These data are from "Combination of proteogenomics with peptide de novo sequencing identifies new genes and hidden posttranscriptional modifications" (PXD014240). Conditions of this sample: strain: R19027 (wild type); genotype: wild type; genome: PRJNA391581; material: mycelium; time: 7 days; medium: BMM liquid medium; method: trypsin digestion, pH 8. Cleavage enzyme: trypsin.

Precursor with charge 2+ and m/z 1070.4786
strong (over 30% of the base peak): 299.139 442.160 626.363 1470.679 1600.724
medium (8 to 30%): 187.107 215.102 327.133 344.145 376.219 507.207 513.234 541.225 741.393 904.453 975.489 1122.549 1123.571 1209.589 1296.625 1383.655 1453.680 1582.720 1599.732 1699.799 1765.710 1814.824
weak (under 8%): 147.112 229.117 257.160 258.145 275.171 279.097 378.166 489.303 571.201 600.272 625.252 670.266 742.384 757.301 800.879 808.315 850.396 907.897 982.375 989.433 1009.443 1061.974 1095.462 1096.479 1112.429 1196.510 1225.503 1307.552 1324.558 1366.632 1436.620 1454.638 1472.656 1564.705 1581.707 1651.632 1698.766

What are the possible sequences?
YYDVESSSSFAYDHITQK (confidence 99%)

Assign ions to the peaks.
147.112 (y1) | 187.107 (internal-DV-CO) | 215.102 (internal-DV) | 229.117 (internal-VE) | 257.160 (y2-H2O) | 258.145 (y2-NH3) | 275.171 (y2) | 279.097 (internal-YD) | 299.139 (a2) | 327.133 (b2) | 344.145 (internal-DVE) | 376.219 (y3) | 378.166 (internal-YDV) | 442.160 (b3) | 489.303 (y4) | 507.207 (internal-YDVE) | 513.234 (a4) | 541.225 (b4) | 626.363 (y5) | 670.266 (b5) | 741.393 (y6) | 757.301 (b6) | 904.453 (y7) | 975.489 (y8) | 1061.974 (precursor-NH3 2+) | 1122.549 (y9) | 1209.589 (y10) | 1296.625 (y11) | 1366.632 (y12-NH3) | 1383.655 (y12) | 1453.680 (y13-NH3) | 1470.679 (y13) | 1581.707 (y14-H2O) | 1582.720 (y14-NH3) | 1599.732 (y14) | 1651.632 (b14)

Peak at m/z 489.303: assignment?
The identity of the m/z 489.303 peak is y4: the last 4 residues (ITQK), charge 1+.

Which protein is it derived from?
F-actin-capping protein subunit alpha (SMACR_06334, A0A8S8ZZZ7), residues 78 to 95.